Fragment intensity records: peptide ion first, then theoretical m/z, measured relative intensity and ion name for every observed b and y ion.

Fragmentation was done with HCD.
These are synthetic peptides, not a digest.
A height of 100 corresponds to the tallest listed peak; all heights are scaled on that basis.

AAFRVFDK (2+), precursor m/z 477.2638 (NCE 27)
143.081 17.3 b2
147.113 47.9 y1
262.140 26.2 y2
273.163 0.8 b5++
404.211 1.8 b7++
406.227 18.6 y6++
409.208 8.5 y3
441.745 28.6 y7++
446.251 11.7 b4
508.277 5.8 y4
545.319 13.5 b5
664.378 14.3 y5
692.388 34.8 b6
807.415 100.0 b7
811.446 32.6 y6
882.483 8.7 y7

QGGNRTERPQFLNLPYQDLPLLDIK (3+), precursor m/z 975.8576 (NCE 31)
147.113 22.3 y1
260.197 51.4 y2
375.224 15.0 y3
450.226 3.2 b8++
488.308 10.3 y4
657.869 3.4 y11++
692.858 2.1 b12++
698.445 22.5 y6
743.343 5.0 b7
749.879 6.6 b13++
806.421 39.2 b14++
811.529 14.2 y7
899.444 2.3 b8
926.556 1.9 y8
936.479 13.1 b16++
1000.508 8.3 b17++
1058.022 100.0 b18++
1114.564 55.2 b19++
1163.090 2.3 b20++
1219.632 13.7 b21++
1276.174 8.7 b22++
1314.730 7.0 y11
1333.688 57.6 b23++
1390.230 7.4 b24++

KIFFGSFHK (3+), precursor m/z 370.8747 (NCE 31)
142.589 3.7 y2++
147.113 19.9 y1
216.124 8.0 y3++
242.186 9.9 b2
259.640 19.8 y4++
284.172 96.5 y2
288.150 7.8 y5++
361.685 7.0 y6++
389.255 64.2 b3
414.226 2.2 b7++
431.240 35.9 y3
435.219 5.3 y7++
491.761 2.0 y8++
518.272 34.9 y4
536.323 6.8 b4
575.294 100.0 y5
593.345 5.5 b5
680.377 1.5 b6
722.362 46.8 y6
869.430 17.2 y7

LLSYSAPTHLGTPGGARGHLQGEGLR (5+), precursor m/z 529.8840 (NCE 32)
173.116 2.0 y3++
175.119 30.5 y1
227.175 59.8 b2
314.207 6.9 b3
330.177 2.5 y6++
345.224 11.1 y3
468.920 52.2 y14+++
474.267 5.0 y4
531.289 28.6 y5
559.304 6.7 y17+++
564.303 9.8 b5
597.329 5.2 y11++
604.991 48.1 y18+++
625.839 13.2 y12++
638.673 12.1 y19+++
654.350 16.9 y13++
659.347 16.7 y6
671.024 100.0 y20+++
694.703 33.1 y21+++
702.876 65.6 y14++
723.714 96.8 y22+++
724.715 25.0 b22+++
753.400 11.8 y15++
778.068 11.2 y23+++
781.911 86.9 y16++
807.079 9.4 y24+++
838.453 46.9 y17++
906.982 12.3 y18++
957.506 6.4 y19++
1006.033 8.3 y20++

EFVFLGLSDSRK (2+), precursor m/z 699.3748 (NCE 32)
147.113 29.8 y1
277.118 57.7 b2
303.214 4.7 y2
376.187 36.6 b3
390.246 25.2 y3
438.251 7.5 y8++
511.785 17.6 y9++
523.255 6.6 b4
592.305 21.2 y5
634.854 5.7 y11++
636.339 6.6 b5
705.389 16.3 y6
762.410 100.0 y7
806.445 6.1 b7
875.495 46.5 y8
1022.563 56.5 y9
1121.631 11.1 y10